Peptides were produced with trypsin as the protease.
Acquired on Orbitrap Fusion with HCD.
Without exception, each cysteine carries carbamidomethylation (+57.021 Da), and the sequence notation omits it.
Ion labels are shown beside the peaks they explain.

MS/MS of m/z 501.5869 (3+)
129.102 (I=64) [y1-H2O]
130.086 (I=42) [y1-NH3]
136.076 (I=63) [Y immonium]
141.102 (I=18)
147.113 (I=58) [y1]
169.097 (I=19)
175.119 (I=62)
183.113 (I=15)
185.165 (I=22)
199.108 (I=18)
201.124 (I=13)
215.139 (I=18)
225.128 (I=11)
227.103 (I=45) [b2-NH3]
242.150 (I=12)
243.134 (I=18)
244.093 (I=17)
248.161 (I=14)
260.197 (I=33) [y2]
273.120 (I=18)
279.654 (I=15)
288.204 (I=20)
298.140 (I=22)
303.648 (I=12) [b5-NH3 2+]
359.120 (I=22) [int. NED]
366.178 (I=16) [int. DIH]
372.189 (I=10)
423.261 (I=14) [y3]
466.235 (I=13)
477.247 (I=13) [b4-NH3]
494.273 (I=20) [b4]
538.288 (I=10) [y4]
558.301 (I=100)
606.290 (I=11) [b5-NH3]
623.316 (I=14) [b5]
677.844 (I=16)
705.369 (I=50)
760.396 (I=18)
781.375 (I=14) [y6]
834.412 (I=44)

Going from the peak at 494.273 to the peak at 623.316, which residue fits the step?
Gap: 129.043 | Match: glutamate (E) | Residue mass: 129.043

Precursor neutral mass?
In daltons, 1501.739, from (m/z − 1.00728) × 3.

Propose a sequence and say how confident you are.
KDIHEVNEDYLK
Confidence: high